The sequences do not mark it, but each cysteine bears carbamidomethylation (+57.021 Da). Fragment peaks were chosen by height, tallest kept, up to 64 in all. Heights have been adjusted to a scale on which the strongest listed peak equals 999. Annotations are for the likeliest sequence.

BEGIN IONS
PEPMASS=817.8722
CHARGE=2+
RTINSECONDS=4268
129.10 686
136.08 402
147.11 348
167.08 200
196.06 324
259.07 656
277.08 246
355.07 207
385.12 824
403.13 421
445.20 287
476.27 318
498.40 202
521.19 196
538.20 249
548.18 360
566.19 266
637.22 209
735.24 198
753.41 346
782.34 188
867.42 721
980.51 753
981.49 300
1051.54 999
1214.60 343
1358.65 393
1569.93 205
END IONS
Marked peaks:
- y1, 147.11
- y4, 476.27
- y7, 867.42
- y8, 980.51
- y9, 1051.54
- y10, 1214.60
- y12, 1358.65
- b2, 277.08
- y1-H2O, 129.10
- b2-H2O, 259.07
- b4-H2O, 403.13
- b5-H2O, 566.19
- b6-H2O, 637.22
- Y immonium, 136.08
Ranking:
- EM[Oxidation]GSYALNNYTEVK (99%)
Formula: C70H107N17O26S; Mass error: +0.3 ppm; Explained intensity: 62%; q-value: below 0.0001; Protein match: Aldehyde dehydrogenase (BATR1942_08325, A0ABM5LXD2); Position in protein: 474-487; Observed mass: 1633.730 Da; Order not fixed by the main ion series: E1-M2, G3-S4, N8-Y10, T11-V13

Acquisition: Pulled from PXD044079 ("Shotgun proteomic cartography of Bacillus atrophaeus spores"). The sample was sourced from Bacillus atrophaeus ATCC 9372. Proteolytic enzyme: trypsin. MS/MS acquired on Q Exactive HF.